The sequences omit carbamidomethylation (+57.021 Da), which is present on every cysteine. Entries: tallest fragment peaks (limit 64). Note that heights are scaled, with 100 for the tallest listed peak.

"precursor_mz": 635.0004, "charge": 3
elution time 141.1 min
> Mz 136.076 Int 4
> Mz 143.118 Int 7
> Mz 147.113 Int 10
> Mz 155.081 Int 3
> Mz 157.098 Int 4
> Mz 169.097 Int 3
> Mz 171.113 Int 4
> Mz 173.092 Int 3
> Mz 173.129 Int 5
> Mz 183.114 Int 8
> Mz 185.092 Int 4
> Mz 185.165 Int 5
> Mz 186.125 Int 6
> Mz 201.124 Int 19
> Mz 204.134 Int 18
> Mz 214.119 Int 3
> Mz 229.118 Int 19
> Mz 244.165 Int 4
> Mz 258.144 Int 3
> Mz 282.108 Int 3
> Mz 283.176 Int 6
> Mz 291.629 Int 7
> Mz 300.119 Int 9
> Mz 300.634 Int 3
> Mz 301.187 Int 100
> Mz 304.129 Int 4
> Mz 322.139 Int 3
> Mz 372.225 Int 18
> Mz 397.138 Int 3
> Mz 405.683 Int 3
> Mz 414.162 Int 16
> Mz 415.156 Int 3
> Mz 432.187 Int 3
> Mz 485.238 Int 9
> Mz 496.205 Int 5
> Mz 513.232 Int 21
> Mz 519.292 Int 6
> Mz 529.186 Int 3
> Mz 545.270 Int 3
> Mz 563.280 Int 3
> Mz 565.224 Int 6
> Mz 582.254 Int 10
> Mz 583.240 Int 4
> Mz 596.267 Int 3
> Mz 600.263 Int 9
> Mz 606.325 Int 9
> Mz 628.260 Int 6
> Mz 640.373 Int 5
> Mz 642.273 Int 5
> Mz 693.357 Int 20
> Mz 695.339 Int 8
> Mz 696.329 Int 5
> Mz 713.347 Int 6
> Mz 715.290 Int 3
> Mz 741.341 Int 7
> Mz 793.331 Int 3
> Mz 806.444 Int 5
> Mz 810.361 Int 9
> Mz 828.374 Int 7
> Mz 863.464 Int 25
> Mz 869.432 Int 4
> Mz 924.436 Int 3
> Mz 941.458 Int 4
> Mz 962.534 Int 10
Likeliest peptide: IDPSDNVSIVGLSSFAPGK
Confidence in the match: confident
Theoretical neutral mass: 1901.9735 Da; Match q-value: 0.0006; Protein match: Probable aconitate hydratase, mitochondrial (aco-2, P34455); Protein positions: 712-730; Protein's organism: Caenorhabditis elegans; Measured neutral mass: 1901.979 Da
Identified fragments:
mz,ion
301.187,y3
863.464,y9
513.232,PSDNV internal
693.357,y7
201.124,a2
229.118,b2
372.225,y4
204.134,y2
414.162,PSDN internal
147.113,y1
962.534,y10
600.263,PSDNVS internal
300.119,DPS internal
606.325,y6
810.361,b8-H2O
828.374,b8
143.118,GL-CO internal
741.341,b7
713.347,a7
519.292,y5
186.125,y2-H2O
283.176,y3-H2O
806.444,y8
642.273,b6
157.098,VG internal
304.129,SSF-H2O internal
171.113,GL internal
185.092,PS internal
941.458,b9
155.081,PG internal
169.097,AP internal
322.139,SSF internal
282.108,DPS-H2O internal
214.119,NV internal
924.436,b9-NH3
258.144,GLS internal

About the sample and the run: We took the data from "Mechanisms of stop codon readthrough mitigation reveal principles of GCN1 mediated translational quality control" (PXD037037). Organisms in this study: Caenorhabditis elegans and Homo sapiens. Digestion: trypsin. Precursors were fragmented using HCD; instrument: Q Exactive HF.